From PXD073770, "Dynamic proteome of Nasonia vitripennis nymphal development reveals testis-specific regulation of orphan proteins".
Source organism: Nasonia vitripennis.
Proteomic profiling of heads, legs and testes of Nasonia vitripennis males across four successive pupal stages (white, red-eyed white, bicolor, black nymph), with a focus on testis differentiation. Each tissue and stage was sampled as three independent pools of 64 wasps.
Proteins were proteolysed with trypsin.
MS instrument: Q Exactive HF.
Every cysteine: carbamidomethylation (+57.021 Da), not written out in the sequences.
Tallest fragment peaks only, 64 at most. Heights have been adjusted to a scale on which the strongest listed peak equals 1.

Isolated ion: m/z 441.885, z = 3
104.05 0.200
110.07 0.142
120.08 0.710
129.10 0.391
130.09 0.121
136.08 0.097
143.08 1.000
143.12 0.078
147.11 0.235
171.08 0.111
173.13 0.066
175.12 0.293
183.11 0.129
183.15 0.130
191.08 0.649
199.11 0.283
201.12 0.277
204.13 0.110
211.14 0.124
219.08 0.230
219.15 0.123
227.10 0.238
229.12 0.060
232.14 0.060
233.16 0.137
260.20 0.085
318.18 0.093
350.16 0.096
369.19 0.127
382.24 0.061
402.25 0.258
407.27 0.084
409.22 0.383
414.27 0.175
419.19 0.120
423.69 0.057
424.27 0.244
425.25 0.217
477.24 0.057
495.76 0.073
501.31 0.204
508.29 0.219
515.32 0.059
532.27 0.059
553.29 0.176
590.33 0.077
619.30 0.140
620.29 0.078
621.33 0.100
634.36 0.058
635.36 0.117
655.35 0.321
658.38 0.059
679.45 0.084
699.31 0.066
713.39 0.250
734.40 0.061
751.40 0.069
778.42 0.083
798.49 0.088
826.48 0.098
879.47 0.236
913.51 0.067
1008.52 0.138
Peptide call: SMPETSFHFLK
Posterior probability: 0.99
Not ruled out: nothing close
Mods: none; Calculated monoisotopic mass: 1322.6329 Da; Neutral mass: 1322.633 Da; Order not fixed by the main ion series: S1-M2, S6-H8
Assigned peaks:
120.08	Imm-F
191.08	a2
129.10	y1-H2O
879.47	y7
147.11	y1
219.08	b2
104.05	Imm-M
553.29	y9++
110.07	Imm-H
1008.52	y8
369.19	y9+++
130.09	y1-NH3
204.13	y3++
260.20	y2
407.27	y3
778.42	y6
495.76	y8-H2O++
699.31	internal PETSFH
Apparently also in the isolation window: EHPLLLSIEDR/3 at m/z 441.24, with y1 175.12, y3 419.19, y4 532.27, b5 590.33, y5 619.30